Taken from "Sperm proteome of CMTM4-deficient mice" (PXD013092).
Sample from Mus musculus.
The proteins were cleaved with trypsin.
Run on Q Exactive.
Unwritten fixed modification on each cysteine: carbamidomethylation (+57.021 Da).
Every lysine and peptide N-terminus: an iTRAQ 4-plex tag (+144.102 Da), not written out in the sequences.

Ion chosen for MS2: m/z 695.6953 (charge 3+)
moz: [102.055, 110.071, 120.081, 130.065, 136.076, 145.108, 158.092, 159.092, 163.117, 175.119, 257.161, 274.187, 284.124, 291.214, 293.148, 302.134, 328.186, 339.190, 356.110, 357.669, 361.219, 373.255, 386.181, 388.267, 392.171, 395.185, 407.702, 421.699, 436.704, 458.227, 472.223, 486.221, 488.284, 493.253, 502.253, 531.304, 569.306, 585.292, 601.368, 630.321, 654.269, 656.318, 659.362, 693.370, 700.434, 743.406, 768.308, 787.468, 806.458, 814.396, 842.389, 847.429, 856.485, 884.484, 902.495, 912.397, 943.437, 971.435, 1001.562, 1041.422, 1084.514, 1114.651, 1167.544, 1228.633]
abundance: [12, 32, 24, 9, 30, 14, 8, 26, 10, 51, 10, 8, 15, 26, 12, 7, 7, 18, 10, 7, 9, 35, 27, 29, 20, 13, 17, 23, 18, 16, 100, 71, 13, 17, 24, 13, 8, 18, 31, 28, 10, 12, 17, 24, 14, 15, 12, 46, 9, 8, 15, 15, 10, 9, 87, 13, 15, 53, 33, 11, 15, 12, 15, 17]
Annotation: 175.119: y1 | 274.187: y2 | 373.255: y3 | 488.284: y4 | 601.368: y5 | 700.434: y6 | 787.468: y7 | 902.495: y8 | 1001.562: y9 | 1114.651: y10 | 339.190: b2 | 502.253: b3 | 585.292: b4 | 293.148: b4^2 | 357.669: b5^2 | 386.181: b6^2 | 842.389: b7 | 421.699: b7^2 | 971.435: b8 | 486.221: b8^2 | 1084.514: b9 | 158.092: y1-17 | 257.161: y2-17 | 884.484: y8-18 | 814.396: a7 | 943.437: a8 | 284.124: int. VDS-18 | 302.134: int. VDS | 328.186: int. LVD | 102.055: imm. E | 110.071: imm. H | 136.076: imm. Y | 145.108: cleaved tag
First choice: GHYT(-h2o)EGAELVDSVLDVVR
Estimated confidence: probable, 85%
Lower-ranked matches: other (outside chance, 15%)
Modified residues: dehydration on T4; Elemental formula: C89[13C]3H145N24[15N]O30; Calculated monoisotopic mass: 2084.0660 Da; Precursor error: -0.9 ppm; Share of listed intensity explained: 58%; Cleavages seen: 16 of 17; Precursor neutral mass: 2084.064 Da